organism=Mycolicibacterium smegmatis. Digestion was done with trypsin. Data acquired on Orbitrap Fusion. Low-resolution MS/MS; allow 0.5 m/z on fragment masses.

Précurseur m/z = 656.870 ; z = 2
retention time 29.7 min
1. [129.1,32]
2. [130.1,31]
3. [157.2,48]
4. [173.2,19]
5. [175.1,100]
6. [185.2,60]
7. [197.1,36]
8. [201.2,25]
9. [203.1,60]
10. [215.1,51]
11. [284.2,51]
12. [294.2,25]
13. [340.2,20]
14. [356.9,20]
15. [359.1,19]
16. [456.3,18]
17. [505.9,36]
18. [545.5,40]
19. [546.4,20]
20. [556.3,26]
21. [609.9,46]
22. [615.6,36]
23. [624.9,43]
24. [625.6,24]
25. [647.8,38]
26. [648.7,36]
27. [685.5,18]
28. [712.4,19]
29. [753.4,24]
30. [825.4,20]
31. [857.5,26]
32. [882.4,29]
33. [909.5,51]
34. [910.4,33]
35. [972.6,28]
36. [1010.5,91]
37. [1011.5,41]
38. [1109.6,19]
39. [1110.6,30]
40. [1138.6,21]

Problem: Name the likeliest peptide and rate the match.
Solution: ALRDQQLIAER
Estimated probability: 0.99
Other contenders: -

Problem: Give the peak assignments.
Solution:
157.2,a2
175.1,y1
185.2,b2
456.3,b4
647.8,precursor-H2O++
712.4,b6
825.4,b7
857.5,y7
972.6,y8
1138.6,b10

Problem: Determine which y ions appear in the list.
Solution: y1, y7 and y8.

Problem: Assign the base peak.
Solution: That peak, m/z 175.1, is y1: the last residue (R), charge 1+.

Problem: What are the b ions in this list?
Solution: b2, b4, b6, b7 and b10.

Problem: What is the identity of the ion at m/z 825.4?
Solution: m/z 825.4: b7, the first 7 residues (ALRDQQL), charge 1+.